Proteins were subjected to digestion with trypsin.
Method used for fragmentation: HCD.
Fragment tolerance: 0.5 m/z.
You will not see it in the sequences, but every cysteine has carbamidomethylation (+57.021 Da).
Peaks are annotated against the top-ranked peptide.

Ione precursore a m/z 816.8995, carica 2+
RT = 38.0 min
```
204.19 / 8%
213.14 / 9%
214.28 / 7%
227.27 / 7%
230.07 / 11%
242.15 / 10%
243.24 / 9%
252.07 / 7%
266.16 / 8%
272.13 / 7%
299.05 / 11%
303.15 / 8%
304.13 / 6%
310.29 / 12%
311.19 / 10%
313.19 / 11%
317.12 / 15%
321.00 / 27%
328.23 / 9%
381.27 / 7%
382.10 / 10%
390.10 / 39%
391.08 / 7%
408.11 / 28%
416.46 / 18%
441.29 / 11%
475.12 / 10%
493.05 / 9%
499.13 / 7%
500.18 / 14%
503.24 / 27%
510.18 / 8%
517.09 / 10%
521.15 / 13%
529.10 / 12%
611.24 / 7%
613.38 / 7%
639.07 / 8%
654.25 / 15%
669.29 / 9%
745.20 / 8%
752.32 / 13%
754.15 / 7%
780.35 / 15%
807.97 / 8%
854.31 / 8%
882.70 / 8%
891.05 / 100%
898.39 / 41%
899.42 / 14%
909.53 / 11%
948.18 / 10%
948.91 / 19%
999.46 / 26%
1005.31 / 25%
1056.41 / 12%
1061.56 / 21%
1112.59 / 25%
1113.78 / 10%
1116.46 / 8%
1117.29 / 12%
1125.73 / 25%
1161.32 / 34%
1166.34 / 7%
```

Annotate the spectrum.
y5	654.25
y7	898.39
y8	999.46
y9	1112.59
y10++	613.38
b2	321.00
b3	408.11
b4	521.15
b9	1116.46
y2-H2O	242.15
y4-H2O	499.13
b3-H2O	390.10
a4	493.05
y4-NH3 or y8++	500.18
precursor-H2O++	807.97
b3-H2O iso1	391.08
y7 iso1	899.42
y9 iso1	1113.78

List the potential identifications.
CCSIITPFHQELK (confidence 0.99)

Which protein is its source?
Polyketide biosynthesis acyltransferase homolog PksD (pksD, O34877), residues 295 to 307.

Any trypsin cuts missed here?
Missed sites: 0.

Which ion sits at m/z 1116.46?
Peak m/z 1116.46 -> b9: the first 9 residues (CCSIITPFH), charge 1+.

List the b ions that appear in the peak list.
b2, b3, b4 and b9.